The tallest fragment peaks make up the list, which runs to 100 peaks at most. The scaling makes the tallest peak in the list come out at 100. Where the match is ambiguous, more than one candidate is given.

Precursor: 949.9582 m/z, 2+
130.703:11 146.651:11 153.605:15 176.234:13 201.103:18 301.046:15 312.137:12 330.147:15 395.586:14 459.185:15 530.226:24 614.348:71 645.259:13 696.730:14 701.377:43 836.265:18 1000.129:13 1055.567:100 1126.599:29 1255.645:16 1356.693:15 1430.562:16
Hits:
  AQDPMTEAPSAVSPEQLK (prob. 90%)
Formula: C80H131N21O30S
Precursor mass error: -3.8 ppm
Explained intensity: 66%
Bond coverage: 6 of 17
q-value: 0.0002
From protein: Aspartate--tRNA(Asp/Asn) ligase (aspS, A0A0K2GA72)
Observed mass: 1897.902 Da
Order not fixed by the main ion series: A1-M5, P9-V12, P14-K18
Peak assignments: 312.137 -> PMT-H2O internal, 330.147 -> PMT internal, 459.185 -> PMTE internal, 530.226 -> PMTEA internal, 614.348 -> y5, 701.377 -> y6, 1055.567 -> y10, 1126.599 -> y11, 1255.645 -> y12, 1356.693 -> y13

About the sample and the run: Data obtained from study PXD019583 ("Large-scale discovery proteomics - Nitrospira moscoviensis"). Source species: Nitrospira moscoviensis. Conditions of this sample: run type: fraction series; strain: M-1; genome: NZ_CP011801.1; material: cells; medium: NOB mineral salts medium with nitrite; setting: membrane bioreactor, steady state; extract: soluble protein fraction, high pH reversed-phase fractionated; fraction: high pH fraction 2. Enzyme used for proteolysis: trypsin. MS/MS acquired on Q Exactive.